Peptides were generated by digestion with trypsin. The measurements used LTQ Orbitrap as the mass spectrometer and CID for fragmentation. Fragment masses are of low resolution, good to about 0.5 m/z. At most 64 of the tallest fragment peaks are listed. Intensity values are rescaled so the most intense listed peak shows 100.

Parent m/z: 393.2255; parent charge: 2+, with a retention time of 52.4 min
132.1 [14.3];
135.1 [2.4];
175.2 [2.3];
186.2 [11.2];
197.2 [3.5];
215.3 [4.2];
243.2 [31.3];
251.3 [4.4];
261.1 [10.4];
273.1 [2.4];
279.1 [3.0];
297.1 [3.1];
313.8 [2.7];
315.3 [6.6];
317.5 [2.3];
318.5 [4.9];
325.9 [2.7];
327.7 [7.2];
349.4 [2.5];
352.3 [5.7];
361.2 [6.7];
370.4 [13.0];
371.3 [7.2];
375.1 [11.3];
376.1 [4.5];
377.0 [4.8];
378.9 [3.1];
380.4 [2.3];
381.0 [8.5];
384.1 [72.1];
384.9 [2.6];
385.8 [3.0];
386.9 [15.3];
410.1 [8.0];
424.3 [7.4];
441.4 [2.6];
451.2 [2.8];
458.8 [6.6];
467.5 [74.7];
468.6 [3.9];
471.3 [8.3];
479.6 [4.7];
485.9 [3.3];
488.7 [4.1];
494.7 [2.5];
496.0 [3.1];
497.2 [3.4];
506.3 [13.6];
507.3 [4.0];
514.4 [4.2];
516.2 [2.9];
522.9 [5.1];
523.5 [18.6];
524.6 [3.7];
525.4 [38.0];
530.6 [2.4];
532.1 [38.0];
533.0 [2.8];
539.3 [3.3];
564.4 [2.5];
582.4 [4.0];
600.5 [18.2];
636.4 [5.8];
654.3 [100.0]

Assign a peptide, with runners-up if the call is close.
1. GKEPIEI: 90%

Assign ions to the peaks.
132.1 is y1, 186.2 is b2, 243.2 is y2-H2O, 261.1 is y2, 315.3 is b3, 384.1 is parent-H2O++, 471.3 is y4, 525.4 is b5, 582.4 is y5-H2O, 600.5 is y5, 636.4 is b6-H2O, 654.3 is b6